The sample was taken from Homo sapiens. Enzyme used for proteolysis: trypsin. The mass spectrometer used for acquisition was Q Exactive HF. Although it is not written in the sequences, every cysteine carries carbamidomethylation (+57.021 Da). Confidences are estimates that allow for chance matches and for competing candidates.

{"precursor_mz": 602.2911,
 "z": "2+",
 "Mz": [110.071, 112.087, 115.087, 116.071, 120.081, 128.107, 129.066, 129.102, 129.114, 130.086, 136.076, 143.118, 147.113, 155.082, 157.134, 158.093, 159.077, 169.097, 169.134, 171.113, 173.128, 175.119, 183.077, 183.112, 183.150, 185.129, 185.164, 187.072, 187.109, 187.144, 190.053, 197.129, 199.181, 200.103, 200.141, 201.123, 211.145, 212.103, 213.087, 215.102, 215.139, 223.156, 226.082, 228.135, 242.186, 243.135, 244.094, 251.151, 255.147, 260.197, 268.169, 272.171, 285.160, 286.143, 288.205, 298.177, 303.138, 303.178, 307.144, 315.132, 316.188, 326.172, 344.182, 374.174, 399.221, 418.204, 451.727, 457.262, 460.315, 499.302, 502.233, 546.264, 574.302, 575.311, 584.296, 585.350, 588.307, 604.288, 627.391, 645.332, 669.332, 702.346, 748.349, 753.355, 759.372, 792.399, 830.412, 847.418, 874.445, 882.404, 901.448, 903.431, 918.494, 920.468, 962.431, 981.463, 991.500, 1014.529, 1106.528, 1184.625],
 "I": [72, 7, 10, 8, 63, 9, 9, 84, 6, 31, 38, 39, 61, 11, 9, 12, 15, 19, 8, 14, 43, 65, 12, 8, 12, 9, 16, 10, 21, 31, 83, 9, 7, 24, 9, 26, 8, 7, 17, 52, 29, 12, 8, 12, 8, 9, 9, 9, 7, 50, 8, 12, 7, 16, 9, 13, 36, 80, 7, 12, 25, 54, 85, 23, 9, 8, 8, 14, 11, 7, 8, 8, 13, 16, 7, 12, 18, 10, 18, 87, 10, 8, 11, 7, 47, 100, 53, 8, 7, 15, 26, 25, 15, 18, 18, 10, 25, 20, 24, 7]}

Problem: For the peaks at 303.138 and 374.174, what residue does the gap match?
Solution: Here the gap is 71.036, a match for alanine (A) with its residue mass of 71.037.

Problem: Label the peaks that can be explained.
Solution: 175.119 = y1 +R, 546.264 = y5, 759.372 = y8 +GVG, 830.412 = y9 +A, 901.448 = y10 +A, 1014.529 = y11 +L, 190.053 = b1 +(+42.01)-M(+15.99), 303.138 = b2 +L, 374.174 = b3 +A, 502.233 = b5 +AG, 158.093 = y1-NH3, 112.087 = Imm-R-NH3, 129.114 = Imm-R

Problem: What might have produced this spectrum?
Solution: (+42.01)-M(+15.99)LAAGVGGQGER, 0.99

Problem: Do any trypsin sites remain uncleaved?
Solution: No site was missed.

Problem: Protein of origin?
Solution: Isoform 2 of Histone deacetylase complex subunit SAP18 (SAP18, O00422-2), residues 1 to 12.